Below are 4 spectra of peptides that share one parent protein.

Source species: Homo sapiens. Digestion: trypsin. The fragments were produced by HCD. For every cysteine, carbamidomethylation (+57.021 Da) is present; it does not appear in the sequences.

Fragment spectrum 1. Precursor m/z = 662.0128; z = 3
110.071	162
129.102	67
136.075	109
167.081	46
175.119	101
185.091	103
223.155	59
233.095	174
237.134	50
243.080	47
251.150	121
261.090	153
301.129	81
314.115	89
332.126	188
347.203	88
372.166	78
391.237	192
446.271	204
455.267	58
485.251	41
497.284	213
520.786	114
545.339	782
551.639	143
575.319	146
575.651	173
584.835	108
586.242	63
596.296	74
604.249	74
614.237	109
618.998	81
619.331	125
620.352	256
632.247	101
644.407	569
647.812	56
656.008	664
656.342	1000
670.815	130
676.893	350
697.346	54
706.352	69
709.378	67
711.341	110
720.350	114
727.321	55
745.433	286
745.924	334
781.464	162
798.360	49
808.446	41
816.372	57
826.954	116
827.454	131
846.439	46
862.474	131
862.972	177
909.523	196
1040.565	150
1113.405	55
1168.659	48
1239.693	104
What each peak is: precursor-NH3 3+ 656.342; y5 545.339; precursor-H2O 3+ 656.008; y6 644.407; y13 2+ 676.893; y12 2+ 620.352; y4 446.271; y9 909.523; y7 2+ 391.237; b3 332.126; y16 2+ iso1 862.972; a2 233.095; y16 3+ iso1 575.651; y7 781.464; H immonium 110.071; b2 261.090; y10 1040.565; y16 3+ 575.319; y15 3+ 551.639; y16 2+ 862.474; y15 2+ iso1 827.454; b12 2+ 670.815; y17 3+ iso1 619.331; internal-HL 251.150; y15 2+ 826.954; b13 2+ 720.350; y10 2+ 520.786; b13-H2O 2+ 711.341; Y immonium 136.075; b5-H2O 614.237; y11 2+ 584.835; y12 1239.693; b5 632.247; y1 175.119; b3-H2O 314.115; y3 347.203; y17 3+ 618.998; internal-YH 301.129; internal-AYH 372.166; internal-HL-CO 223.155; y9 2+ 455.267; b7 816.372; b6-H2O 727.321; internal-HV 237.134; b7-H2O 798.360; y11 1168.659; b2-H2O 243.080; internal-AYHL 485.251
First choice: EMAYHLAKMGAHVVVTAR
Assignment confidence: 99%

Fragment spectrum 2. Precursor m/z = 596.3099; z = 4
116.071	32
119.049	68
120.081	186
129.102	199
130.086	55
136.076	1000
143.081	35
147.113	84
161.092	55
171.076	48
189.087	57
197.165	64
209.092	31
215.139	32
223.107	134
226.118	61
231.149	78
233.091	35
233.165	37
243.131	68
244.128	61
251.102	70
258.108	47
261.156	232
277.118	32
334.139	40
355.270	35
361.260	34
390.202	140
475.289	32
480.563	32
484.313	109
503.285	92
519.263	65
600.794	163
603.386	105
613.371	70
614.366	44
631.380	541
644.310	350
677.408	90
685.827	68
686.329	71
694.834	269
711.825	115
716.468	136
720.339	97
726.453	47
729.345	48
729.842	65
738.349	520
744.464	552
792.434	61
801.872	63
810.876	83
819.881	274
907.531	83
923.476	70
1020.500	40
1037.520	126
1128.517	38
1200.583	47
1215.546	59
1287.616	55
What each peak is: Y immonium 136.076; b6 744.464; b5 631.380; y12 2+ 738.349; y10 2+ 644.310; y13 2+ 819.881; y11 2+ 694.834; y2 261.156; y1-H2O 129.102; F immonium 120.081; y9 2+ 600.794; internal-LEF 390.202; a6 716.468; internal-YS-CO 223.107; y8 1037.520; b4 484.313; a5 603.386; internal-ILEF 503.285; y5 677.408; y1 147.113; b7 907.531; y13-H2O 2+ 810.876; y11-H2O 2+ iso1 686.329; y7 923.476; b5-H2O 613.371; internal-YS 251.102; y11-H2O 2+ 685.827; internal-LE 243.131; y12-NH3 2+ 729.842; y8 2+ 519.263; y2-NH3 244.128; y6 792.434; internal-ST 189.087; y1-NH3 130.086; y10 1287.616; internal-ST-CO 161.092; y12-H2O 2+ 729.345; internal-ST-H2O 171.076; b6-H2O 726.453; y9 1200.583; y8-NH3 1020.500; b3 355.270; internal-YS-H2O 233.091; internal-EF 277.118; internal-LE-CO 215.139
First choice: KILEFLYSTSYNMDRFINK
Assignment confidence: 99%

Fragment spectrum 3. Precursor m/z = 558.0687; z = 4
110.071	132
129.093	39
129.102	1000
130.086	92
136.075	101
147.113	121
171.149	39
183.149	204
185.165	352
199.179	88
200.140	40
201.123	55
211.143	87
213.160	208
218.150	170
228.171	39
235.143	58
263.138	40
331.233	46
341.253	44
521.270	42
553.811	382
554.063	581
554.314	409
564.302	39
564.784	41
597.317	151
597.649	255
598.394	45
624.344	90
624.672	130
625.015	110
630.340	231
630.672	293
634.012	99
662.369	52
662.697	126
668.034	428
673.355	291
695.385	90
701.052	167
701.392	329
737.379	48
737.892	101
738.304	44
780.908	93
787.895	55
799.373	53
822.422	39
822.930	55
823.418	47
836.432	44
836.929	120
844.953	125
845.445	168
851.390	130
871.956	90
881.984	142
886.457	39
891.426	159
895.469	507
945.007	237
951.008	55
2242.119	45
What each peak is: y1-H2O 129.102; precursor-NH3 4+ iso1 554.063; y17 2+ 895.469; y19 3+ 668.034; precursor-NH3 4+ iso2 554.314; precursor-NH3 4+ 553.811; y20 3+ iso1 701.392; y18 3+ iso1 630.672; y12 2+ 673.355; y17 3+ iso1 597.649; y18 2+ 945.007; y18 3+ 630.340; y2 218.150; y20 3+ 701.052; y17 3+ 597.317; H immonium 110.071; y16 2+ 844.953; y1 147.113; Y immonium 136.075; y14 2+ 780.908; y1-NH3 130.086; b2-NH3 211.143; y2-NH3 201.123; y3 331.233; b6 598.394; y16-NH3 2+ 836.432; b3 341.253; y2-H2O 200.140; y17-H2O 2+ 886.457; b2 228.171
First choice: KVIVTGASKGIGREMAYHLAK
Assignment confidence: 99%

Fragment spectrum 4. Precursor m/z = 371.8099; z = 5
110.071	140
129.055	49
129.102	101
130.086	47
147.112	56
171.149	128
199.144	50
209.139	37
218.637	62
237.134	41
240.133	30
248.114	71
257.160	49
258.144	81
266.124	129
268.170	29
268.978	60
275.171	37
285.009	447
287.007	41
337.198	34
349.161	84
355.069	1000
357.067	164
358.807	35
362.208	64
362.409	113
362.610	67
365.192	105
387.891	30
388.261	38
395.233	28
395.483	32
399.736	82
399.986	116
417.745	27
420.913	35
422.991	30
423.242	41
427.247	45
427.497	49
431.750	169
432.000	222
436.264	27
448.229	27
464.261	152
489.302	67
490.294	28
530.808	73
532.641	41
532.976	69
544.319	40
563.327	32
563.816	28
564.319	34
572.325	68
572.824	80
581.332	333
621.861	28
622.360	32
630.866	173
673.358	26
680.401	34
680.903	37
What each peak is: y10 2+ 581.332; y11 2+ 630.866; H immonium 110.071; internal-GAH 266.124; internal-GAHV 365.192; y1-H2O 129.102; y2-NH3 258.144; y10-NH3 2+ 572.824; y9 2+ 530.808; y14 3+ iso1 532.976; y10-H2O 2+ 572.325; y4 489.302; y1 147.112; y2-H2O 257.160; y1-NH3 130.086; y14 3+ 532.641; y12 2+ iso1 680.903; y2 275.171; y11 3+ 420.913; y12 2+ 680.401; y11-H2O 2+ iso1 622.360; y10 3+ 387.891; y11-H2O 2+ 621.861
First choice: MGAHVVVTARSKETLQK
Assignment confidence: 99%

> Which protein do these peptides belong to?
11-beta-hydroxysteroid dehydrogenase 1 (HSD11B1, P28845).

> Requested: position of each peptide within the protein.
KVIVTGASKGIGREMAYHLAK (36-56), EMAYHLAKMGAHVVVTAR (49-66), MGAHVVVTARSKETLQK (57-73), KILEFLYSTSYNMDRFINK (274-292).

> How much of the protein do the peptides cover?
They cover 20% of the protein, 57 of its 292 residues.